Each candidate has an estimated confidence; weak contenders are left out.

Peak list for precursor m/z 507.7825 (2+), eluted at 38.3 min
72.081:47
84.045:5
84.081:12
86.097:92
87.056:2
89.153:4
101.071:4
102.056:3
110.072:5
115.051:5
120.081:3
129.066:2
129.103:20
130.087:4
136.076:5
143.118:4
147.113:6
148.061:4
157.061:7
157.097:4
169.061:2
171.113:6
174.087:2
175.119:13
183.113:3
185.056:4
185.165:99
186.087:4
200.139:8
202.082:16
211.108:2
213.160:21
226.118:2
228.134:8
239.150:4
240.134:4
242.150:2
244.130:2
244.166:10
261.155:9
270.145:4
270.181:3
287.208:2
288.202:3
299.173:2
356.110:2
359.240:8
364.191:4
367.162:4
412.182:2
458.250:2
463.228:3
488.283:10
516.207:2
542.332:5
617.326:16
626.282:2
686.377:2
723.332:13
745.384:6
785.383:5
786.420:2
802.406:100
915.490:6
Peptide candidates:
1. VIGQEEAIR: high
Monoisotopic mass: 1013.5506 Da; Precursor mass error: -0.1 ppm; Matched intensity: 70%; Cleavages seen: 8 of 8; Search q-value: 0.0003; From protein: Chaperone protein ClpB (clpB, D8DVM8); Residues: 568-576; Precursor neutral mass: 1013.550 Da; Order not fixed by the main ion series: none
What each peak is: 802.406 -> y7; 185.165 -> a2; 86.097 -> Imm-L/I; 72.081 -> Imm-V; 213.160 -> b2; 617.326 -> y5; 175.119 -> y1; 488.283 -> y4; 359.240 -> y3; 915.490 -> y8; 745.384 -> y6; 171.113 -> internal IG; 785.383 -> y7-NH3; 84.045 -> Imm-E-H2O; 101.071 -> Imm-Q; 143.118 -> internal IG-CO; 186.087 -> internal GQ; 364.191 -> y6-H2O++; 270.181 -> b3; 102.056 -> Imm-E; 288.202 -> y2; 458.250 -> y8++; 299.173 -> internal IGQ

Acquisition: The biological source of the sample is Segatella baroniae B14. The sample: strain: B14; material: cells; medium: M2-B. Proteins were cut into peptides with trypsin. The peptide ions were fragmented by HCD; the mass spectrometer was Q Exactive HF.